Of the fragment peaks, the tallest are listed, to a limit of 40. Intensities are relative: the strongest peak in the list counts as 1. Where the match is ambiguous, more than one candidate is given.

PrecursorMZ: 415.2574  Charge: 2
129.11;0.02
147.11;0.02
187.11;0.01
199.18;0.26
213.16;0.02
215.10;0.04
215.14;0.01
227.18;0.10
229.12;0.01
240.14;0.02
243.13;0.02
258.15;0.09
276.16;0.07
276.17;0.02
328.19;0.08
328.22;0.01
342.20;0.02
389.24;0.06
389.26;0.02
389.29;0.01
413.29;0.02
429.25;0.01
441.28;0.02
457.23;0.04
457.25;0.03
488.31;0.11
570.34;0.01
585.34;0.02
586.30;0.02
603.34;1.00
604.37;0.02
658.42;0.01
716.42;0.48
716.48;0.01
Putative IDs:
1) IIDVIEK, 0.99
Calculated monoisotopic mass: 828.4957 Da
Share of listed intensity explained: 92%
Bond coverage: 6 of 6
Measured neutral mass: 828.500 Da
Fragment annotation:
129.11;0.02 <y1-H2O+>
147.11;0.02 <y1+>
187.11;0.01 <DV-CO internal>
199.18;0.26 <a2+>
213.16;0.02 <VI internal>
215.10;0.04 <DV internal>
215.14;0.01 <IE-CO internal>
227.18;0.10 <b2+>
229.12;0.01 <ID internal>
240.14;0.02 <?>
243.13;0.02 <IE internal>
258.15;0.09 <y2-H2O+>
276.16;0.07 <y2+>
276.17;0.02 <?>
328.19;0.08 <IDV internal>
328.22;0.01 <?>
342.20;0.02 <b3+>
389.24;0.06 <y3+>
389.26;0.02 <?>
389.29;0.01 <?>
413.29;0.02 <?>
429.25;0.01 <?>
441.28;0.02 <b4+>
457.23;0.04 <DVIE internal>
457.25;0.03 <?>
488.31;0.11 <y4+>
570.34;0.01 <?>
585.34;0.02 <y5-H2O+>
586.30;0.02 <?>
603.34;1.00 <y5+>
604.37;0.02 <?>
658.42;0.01 <?>
716.42;0.48 <y6+>
716.48;0.01 <?>

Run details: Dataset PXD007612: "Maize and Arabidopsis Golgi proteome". Species listed for the study: Arabidopsis thaliana and Zea mays. Peptides were produced with trypsin as the protease. MS used: TripleTOF 5600.